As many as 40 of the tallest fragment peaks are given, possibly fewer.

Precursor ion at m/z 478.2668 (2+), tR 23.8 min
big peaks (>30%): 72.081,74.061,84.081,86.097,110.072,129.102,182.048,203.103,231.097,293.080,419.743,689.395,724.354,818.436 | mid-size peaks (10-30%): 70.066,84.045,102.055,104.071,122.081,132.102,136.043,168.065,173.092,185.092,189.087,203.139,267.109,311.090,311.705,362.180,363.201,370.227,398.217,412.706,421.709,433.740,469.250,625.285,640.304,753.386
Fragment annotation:
y2+	203.139
y7++	370.227
b6+	640.304
b7+	753.386
b8++	433.740
a2+	189.087
imm E-H2O	84.045
imm K-NH3	84.081
imm L/I	86.097
imm E	102.055
imm H	110.072
Proposed peptide: SEHSKAILA
Estimated confidence: good
Runners-up: n/a
Calculated mass: 954.5134 Da; Precursor mass error: +5.9 ppm; Share of listed intensity explained: 28%; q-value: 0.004; Protein match: Gamma-taxilin (TXLNG, Q9NUQ3); Measured neutral mass: 954.519 Da; Order taken from the database: S1-E2, H3-A6

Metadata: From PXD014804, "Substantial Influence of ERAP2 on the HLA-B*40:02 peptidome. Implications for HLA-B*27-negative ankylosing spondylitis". In terms of species, the sample is from Homo sapiens. Recorded for this sample: strain: HMy2.C1R transfected with HLA-B*40:02; material: B lymphoblastoid cells; extract: HLA class I-bound peptides (W6/32 immunoaffinity, acid elution). The spectra come from peptides that were not subjected to protease digestion. Instrument = Q Exactive; fragmentation = HCD.